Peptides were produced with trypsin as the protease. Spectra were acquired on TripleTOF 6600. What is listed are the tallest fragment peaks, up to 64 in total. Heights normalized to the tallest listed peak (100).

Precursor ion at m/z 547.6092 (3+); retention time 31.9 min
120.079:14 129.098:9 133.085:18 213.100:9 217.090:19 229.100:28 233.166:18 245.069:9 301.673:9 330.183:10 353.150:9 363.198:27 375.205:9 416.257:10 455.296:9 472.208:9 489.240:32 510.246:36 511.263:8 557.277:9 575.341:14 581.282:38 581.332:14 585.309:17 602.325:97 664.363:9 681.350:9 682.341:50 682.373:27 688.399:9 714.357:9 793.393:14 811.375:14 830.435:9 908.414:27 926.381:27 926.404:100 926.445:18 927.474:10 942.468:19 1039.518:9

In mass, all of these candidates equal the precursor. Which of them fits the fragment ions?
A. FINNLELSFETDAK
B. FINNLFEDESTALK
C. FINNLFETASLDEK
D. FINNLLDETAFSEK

D, that is, FINNLLDETAFSEK. How many b and y ions does each candidate match? 4 for A, 4 for B, 4 for C and 11 for D.

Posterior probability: 99%
Fragment assignments: y3 (363.198); y4 (510.246); y5 (581.282); y6 (682.341); y7 (811.375); y8 (926.404); y9 (1039.518); b3 (375.205); b4 (489.240); b5 (602.325); b7 (830.435); y7-H2O (793.393); y8-H2O (908.414); y9-H2O^2+ (511.263); b4-NH3 (472.208); b5-NH3 (585.309); b8-NH3 (942.468); a2 (233.166); immonium F (120.079)